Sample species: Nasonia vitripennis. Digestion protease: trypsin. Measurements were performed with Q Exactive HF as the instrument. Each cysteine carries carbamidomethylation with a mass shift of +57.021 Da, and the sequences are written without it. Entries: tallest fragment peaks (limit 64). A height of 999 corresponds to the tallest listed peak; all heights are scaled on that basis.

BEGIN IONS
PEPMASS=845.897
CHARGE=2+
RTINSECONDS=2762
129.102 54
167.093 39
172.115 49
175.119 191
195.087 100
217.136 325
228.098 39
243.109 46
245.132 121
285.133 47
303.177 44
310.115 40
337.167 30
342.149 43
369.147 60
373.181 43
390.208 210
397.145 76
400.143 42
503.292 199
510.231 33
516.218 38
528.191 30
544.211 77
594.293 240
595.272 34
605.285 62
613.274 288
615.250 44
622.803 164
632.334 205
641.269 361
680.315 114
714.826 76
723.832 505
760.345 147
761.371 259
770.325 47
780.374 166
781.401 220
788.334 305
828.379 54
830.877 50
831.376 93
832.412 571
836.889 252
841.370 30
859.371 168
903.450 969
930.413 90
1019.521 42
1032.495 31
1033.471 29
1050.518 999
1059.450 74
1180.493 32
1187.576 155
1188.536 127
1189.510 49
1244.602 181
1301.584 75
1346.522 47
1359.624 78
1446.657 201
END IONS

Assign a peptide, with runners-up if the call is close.
- MLSDGHFAAEEISQR - 99%

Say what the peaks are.
ion	m/z
internal GH-CO	167.093
y1	175.119
internal GH	195.087
a2	217.136
b2	245.132
internal HF	285.133
y2	303.177
internal DGH	310.115
y3-NH3	373.181
y3	390.208
internal SDGH	397.145
y4	503.292
y10 2+	594.293
a6	613.274
y11 2+	622.803
y5	632.334
b6	641.269
y12 2+	680.315
y13-H2O 2+	714.826
y13 2+	723.832
a7	760.345
y6	761.371
b7-H2O	770.325
y14 2+	780.374
b7	788.334
a8	831.376
y7	832.412
parent-H2O 2+	836.889
b8-H2O	841.370
b8	859.371
y8	903.450
b9	930.413
y9	1050.518
b10	1059.450
y10	1187.576
y11	1244.602
b12	1301.584
y12	1359.624
y13	1446.657

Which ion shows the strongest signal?
m/z 1050.518 is labelled y9, which refers to the last 9 residues (FAAEEISQR), charge 1+.

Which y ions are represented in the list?
y1, y2, y3, y4, y5, y6, y7, y8, y9, y10, y11, y12, y13 and y14.

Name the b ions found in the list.
b2, b6, b7, b8, b9, b10 and b12.